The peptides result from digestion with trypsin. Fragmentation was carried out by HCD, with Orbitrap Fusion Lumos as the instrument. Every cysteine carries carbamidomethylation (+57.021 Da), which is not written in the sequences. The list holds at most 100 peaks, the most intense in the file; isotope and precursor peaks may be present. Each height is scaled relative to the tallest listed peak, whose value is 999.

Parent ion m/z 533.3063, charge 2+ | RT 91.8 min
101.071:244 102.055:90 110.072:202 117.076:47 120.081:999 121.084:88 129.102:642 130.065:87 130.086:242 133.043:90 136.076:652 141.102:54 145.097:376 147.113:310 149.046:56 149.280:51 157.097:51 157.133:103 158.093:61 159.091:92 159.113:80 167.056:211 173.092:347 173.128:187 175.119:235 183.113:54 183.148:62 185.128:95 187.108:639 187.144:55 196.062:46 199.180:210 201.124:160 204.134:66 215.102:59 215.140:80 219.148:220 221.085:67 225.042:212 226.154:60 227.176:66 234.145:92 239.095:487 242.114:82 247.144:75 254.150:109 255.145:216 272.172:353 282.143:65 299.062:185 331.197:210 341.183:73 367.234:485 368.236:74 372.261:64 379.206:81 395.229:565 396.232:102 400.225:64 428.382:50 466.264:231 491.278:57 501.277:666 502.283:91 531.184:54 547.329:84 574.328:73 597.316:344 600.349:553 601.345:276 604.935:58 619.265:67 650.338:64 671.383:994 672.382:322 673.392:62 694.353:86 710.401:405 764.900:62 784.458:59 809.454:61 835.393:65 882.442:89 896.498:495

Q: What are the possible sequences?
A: (-17.03)-QGIIAVTQPR, almost certain

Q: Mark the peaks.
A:
m/z 101.071: Q immonium
m/z 158.093: y1-NH3+
m/z 175.119: y1+
m/z 254.150: a3+
m/z 255.145: y2-NH3+
m/z 272.172: y2+
m/z 282.143: b3+
m/z 367.234: a4+
m/z 368.236: a4+ M+1
m/z 395.229: b4+
m/z 396.232: b4+ M+1
m/z 400.225: y3+
m/z 466.264: b5+
m/z 501.277: y4+
m/z 502.283: y4+ M+1
m/z 547.329: b6-H2O+
m/z 600.349: y5+
m/z 671.383: y6+
m/z 672.382: y6+ M+1
m/z 784.458: y7+

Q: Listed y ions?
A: y1, y2, y3, y4, y5, y6 and y7.

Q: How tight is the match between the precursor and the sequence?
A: The calculated m/z comes out at 533.3062, for an error of +0.2 ppm.

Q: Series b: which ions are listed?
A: b3, b4 and b5.

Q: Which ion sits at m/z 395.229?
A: Peak m/z 395.229 -> b4+: the first 4 residues (QGII), charge 1+.